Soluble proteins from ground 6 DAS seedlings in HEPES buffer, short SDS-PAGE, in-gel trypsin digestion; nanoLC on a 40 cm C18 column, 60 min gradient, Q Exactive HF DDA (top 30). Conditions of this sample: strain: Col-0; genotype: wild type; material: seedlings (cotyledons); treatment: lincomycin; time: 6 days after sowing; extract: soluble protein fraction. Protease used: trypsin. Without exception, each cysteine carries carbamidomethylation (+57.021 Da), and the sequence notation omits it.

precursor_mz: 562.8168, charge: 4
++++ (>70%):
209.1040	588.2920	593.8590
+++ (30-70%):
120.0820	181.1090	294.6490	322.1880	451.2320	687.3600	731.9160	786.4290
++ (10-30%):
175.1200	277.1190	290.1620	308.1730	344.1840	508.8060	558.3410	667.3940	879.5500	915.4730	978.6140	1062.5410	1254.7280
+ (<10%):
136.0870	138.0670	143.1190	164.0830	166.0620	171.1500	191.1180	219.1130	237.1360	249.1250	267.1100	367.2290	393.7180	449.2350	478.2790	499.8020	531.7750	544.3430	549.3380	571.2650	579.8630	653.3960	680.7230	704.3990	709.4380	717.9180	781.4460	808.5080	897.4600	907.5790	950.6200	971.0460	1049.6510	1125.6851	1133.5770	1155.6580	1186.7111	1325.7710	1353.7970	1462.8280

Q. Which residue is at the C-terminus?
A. R, that is, arginine.

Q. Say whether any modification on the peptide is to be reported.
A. None to report.

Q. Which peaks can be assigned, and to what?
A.
y1	175.1200
y2	322.1880
y3	451.2320
y4	588.2920
y4²⁺	294.6490
y5	687.3600
y5²⁺	344.1840
y6	786.4290
y6²⁺	393.7180
y7	915.4730
y8	1062.5410
y8²⁺	531.7750
y9	1133.5770
y17²⁺	971.0460
y18³⁺	680.7230
y19³⁺	704.3990
b2	209.1040
b3	308.1730
b5	478.2790
b7²⁺	367.2290
b10²⁺	508.8060
b11²⁺	558.3410
b12	1186.7111
b12²⁺	593.8590
b13²⁺	667.3940
b14	1462.8280
b14²⁺	731.9160
b15²⁺	781.4460
y4-NH3	571.2650
y7-H2O	897.4600
y7-H2O²⁺	449.2350
b3-H2O	290.1620
b10-H2O²⁺	499.8020
b11-H2O²⁺	549.3380
a2	181.1090
int AF-CO	191.1180
int AF	219.1130
int VH	237.1360
int FE-CO	249.1250
int HE	267.1100
int FE	277.1190
Imm-F	120.0820

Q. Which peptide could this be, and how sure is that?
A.
- HAVGLVRPVSVAFEVVHEFR	secure

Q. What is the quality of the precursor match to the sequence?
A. By calculation the m/z is 562.8142, which means an error of +4.6 ppm.

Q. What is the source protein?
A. Thiol protease aleurain-like (At3g45310, Q8RWQ9), residues 265 to 284 (shared; other genes: 3).

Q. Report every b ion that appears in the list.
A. b2, b3, b5, b7, b10, b11, b12, b13, b14 and b15.

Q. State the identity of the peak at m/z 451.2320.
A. Identity of m/z 451.2320: y3 - the last 3 residues (EFR), charge 1+.